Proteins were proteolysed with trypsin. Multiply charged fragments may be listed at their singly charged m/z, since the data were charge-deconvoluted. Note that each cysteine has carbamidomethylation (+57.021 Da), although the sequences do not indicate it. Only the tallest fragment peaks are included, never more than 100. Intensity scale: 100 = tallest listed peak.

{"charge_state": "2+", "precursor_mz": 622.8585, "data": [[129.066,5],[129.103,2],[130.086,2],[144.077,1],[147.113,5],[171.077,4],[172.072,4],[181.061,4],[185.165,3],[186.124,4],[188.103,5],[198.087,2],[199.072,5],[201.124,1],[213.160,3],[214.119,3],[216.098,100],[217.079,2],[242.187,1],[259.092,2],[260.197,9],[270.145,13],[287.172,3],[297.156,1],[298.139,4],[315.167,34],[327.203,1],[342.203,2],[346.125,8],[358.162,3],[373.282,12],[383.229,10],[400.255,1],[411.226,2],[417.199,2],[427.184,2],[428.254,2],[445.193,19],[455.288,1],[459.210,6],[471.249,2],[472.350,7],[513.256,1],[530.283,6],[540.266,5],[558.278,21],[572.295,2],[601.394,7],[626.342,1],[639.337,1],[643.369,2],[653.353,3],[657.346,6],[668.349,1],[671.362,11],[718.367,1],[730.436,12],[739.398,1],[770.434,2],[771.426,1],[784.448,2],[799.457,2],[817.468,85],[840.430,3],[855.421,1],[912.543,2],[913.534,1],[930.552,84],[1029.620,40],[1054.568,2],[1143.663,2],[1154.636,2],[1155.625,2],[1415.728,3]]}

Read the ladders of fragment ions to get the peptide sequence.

The precursor at m/z 622.8585, charge 2+, has a neutral mass of 1243.702 Da.

y series | from C-terminus | start H2O + H+ (19.018):
y1 147.113: +128.095 = K
y2 260.197: +113.084 = L/I
y3 373.282: +113.085 = L/I
y4 472.350: +99.068 = V
y5 601.394: +129.044 = E
y6 730.436: +129.042 = E
y7 817.468: +87.032 = S
y8 930.552: +113.084 = L/I
y9 1029.620: +99.068 = V
y10 1143.663: +114.043 = N
Last y -> MH+ (whole peptide): 101.05 = T

b-ion ladder, read starting at the N-terminus, from a single proton (1.007):
b2 216.098: +215.091 = a gap (could be N + T, or Q + S, in either order)
b3 315.167: +99.069 = V
b4 428.254: +113.087 = L/I

Sequence matched: TNVLSEEVILK (theoretical mass 1243.702 Da). Caveat: nothing in these steps tells L from I.

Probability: 99%
Assigned peaks: 147.113 (y1), 260.197 (y2), 373.282 (y3), 472.350 (y4), 601.394 (y5), 730.436 (y6), 817.468 (y7), 930.552 (y8), 1029.620 (y9), 1143.663 (y10), 216.098 (b2), 315.167 (b3), 428.254 (b4), 129.103 (y1-H2O), 130.086 (y1-NH3), 242.187 (y2-H2O), 799.457 (y7-H2O), 912.543 (y8-H2O), 198.087 (b2-H2O), 199.072 (b2-NH3), 297.156 (b3-H2O), 298.139 (b3-NH3), 411.226 (b4-NH3), 188.103 (a2), 287.172 (a3), 400.255 (a4), 185.165 (internal-VL-CO), 186.124 (internal-NV-CO), 201.124 (internal-LS), 213.160 (internal-VL), 214.119 (internal-NV), 259.092 (internal-EE), 327.203 (internal-NVL), 342.203 (internal-EVI), 346.125 (internal-SEE), 358.162 (internal-EEV), 445.193 (internal-SEEV), 455.288 (internal-EVIL), 459.210 (internal-LSEE), 471.249 (internal-EEVI)